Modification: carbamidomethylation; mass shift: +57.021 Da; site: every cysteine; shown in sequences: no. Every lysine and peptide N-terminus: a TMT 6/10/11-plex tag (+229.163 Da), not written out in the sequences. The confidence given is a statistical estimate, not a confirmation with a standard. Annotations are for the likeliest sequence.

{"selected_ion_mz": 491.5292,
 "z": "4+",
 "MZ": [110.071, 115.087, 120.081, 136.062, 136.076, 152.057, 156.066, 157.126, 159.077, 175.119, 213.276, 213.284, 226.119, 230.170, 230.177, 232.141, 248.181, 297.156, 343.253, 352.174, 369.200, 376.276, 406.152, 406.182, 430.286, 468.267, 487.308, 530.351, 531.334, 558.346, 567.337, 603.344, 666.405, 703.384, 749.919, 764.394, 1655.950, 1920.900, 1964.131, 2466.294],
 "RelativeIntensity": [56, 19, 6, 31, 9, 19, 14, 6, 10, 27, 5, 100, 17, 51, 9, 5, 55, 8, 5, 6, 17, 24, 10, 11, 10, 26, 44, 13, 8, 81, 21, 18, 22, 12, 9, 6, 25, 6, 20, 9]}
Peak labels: 175.119 = y1 +R; 232.141 = y2 +G; 369.200 = y3 +H; 468.267 = y4 +V; 567.337 = y5 +V; 666.405 = y6 +V; 703.384 = y14^2+; 343.253 = b1 +L; 430.286 = b2 +S; 487.308 = b3 +G; 558.346 = b4 +A; 352.174 = y3-NH3; 530.351 = a4; 226.119 = internal GAP; 297.156 = internal APQ; 110.071 = immonium H; 230.170 = intact tag
Peptide matches: {"LSGAPQASAADVVVVHGR": "99%"}
Modified residues: only the fixed ones | Formula: C82[13C]4H144N25[15N]O26 | Mass error: +1.4 ppm | Matched intensity: 50% | Bonds covered: 10 of 17 | Source protein: 3-ketoacyl-CoA thiolase, peroxisomal (ACAA1, P09110) | Precursor neutral mass: 1962.088 Da | Termini: one end was not made by the enzyme

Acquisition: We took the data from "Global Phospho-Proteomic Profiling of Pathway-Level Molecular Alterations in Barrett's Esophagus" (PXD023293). The sample under study is from Homo sapiens. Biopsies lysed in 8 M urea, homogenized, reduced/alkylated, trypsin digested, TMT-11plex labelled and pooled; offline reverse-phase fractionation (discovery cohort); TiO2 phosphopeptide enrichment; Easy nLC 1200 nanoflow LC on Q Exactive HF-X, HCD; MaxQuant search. The sample: material: esophageal biopsy; multiplexed: Barrett's esophagus, paired adjacent normal and non-Barrett's control biopsies. Protease for the digest: trypsin. The mass spectrometer used for acquisition was Q Exactive HF-X. Fragments with a clear isotope pattern were recalculated as singly charged ions.